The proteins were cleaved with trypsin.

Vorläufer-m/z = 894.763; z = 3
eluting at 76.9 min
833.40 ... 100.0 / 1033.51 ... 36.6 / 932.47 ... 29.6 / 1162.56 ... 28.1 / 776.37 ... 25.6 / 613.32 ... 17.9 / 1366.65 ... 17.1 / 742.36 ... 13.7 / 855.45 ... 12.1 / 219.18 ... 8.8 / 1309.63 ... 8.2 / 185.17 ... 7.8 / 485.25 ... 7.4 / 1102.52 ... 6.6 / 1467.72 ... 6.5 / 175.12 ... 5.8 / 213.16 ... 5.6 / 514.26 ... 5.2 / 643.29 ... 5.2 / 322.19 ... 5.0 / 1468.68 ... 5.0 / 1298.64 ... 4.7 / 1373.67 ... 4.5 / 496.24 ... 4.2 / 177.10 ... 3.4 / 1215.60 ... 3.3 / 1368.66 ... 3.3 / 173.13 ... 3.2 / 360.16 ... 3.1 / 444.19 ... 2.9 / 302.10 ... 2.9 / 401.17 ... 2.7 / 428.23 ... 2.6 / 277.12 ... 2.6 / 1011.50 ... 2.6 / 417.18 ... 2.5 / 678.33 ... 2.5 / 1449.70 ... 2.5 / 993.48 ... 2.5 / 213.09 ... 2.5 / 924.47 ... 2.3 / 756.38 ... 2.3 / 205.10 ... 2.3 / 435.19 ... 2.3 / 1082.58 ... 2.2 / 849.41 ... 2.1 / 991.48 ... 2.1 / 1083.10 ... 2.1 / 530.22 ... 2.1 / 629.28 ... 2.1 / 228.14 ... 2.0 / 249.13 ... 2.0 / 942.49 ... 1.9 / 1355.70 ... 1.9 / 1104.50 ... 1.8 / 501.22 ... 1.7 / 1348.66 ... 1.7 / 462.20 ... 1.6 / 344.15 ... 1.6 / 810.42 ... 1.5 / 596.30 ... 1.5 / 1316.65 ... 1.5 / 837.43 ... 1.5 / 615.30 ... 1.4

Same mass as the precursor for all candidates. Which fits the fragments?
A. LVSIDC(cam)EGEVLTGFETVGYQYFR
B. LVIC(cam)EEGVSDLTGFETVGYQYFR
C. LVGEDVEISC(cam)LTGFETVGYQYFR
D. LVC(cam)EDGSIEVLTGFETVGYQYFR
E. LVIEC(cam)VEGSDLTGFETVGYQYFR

LVGEDVEISC(cam)LTGFETVGYQYFR, option C.

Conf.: high
Ions assigned:
y1 175.12
y2 322.19
y3 485.25
y5 776.37
y6 833.40
y7 932.47
y8 1033.51
y9 1162.56
y10 1309.63
y11 1366.65
y12 1467.72
b2 213.16
b5 514.26
b6 613.32
b7 742.36
b8 855.45
b9 942.49
b10 1102.52
b11 1215.60
b12 1316.65
b13 1373.67
y11-H2O 1348.66
y12-H2O 1449.70
b5-H2O 496.24
b8-H2O 837.43
b9-H2O 924.47
b12-H2O 1298.64
a2 185.17
int. GF-CO 177.10
int. GF 205.10
int. FE-CO 249.13
int. FE 277.12
int. GED 302.10
int. EDV 344.15
int. VGED 401.17
int. TGFE 435.19